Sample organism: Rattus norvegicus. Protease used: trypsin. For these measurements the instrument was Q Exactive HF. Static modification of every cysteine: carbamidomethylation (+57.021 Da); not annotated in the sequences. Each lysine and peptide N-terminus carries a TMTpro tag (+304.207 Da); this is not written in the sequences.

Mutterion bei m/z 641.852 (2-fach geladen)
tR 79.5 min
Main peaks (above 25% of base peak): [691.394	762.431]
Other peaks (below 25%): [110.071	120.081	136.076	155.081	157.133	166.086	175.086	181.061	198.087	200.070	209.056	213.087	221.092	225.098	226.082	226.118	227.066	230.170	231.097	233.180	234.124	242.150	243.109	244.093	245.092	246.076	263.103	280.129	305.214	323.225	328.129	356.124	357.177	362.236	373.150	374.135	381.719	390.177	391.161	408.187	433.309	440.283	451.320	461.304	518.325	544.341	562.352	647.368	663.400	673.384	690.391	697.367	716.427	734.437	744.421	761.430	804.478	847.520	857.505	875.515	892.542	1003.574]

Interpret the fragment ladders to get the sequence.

The precursor has m/z 641.852 and charge 2+, which gives a neutral mass of 1281.689 Da.

y ladder, starting at 19.018 for water plus a proton, read from the C-terminus:
y1 166.086: +147.068 = F
y2 280.129: +114.043 = N
y3 408.187: +128.058 = Q
Remainder from the last y ion to MH+: 874.51 = unidentified residues

Starting from a proton (1.007), the b series reads from the N-terminus:
b1 362.236: +361.229 = G with the terminal +304.21
b2 461.304: +99.068 = V
b3 562.352: +101.048 = T
b4 691.394: +129.042 = E
b5 762.431: +71.037 = A
b6 875.515: +113.084 = L/I
b7 1003.574: +128.059 = Q
The whole peptide (MH+ - H2O) lies 261.11 above the last b ion, matching a gap that could be F + N

Peptide: GVTEAIQNF | calculated mass: 1281.689 Da. The ladders do not distinguish L from I.

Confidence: firm
Identified fragments: y1 = 166.086, y2 = 280.129, y3 = 408.187, b1 = 362.236, b2 = 461.304, b3 = 562.352, b4 = 691.394, b5 = 762.431, b6 = 875.515, b7 = 1003.574, y2-17 = 263.103, y3-18 = 390.177, y3-17 = 391.161, b3-18 = 544.341, b4-18 = 673.384, b5-18 = 744.421, b6-18 = 857.505, a2 = 433.309, a4 = 663.400, a5 = 734.437, a6 = 847.520, int TE-18 = 213.087, int TE = 231.097, int IQ = 242.150, int QN = 243.109, F immonium = 120.081, tag ion = 305.214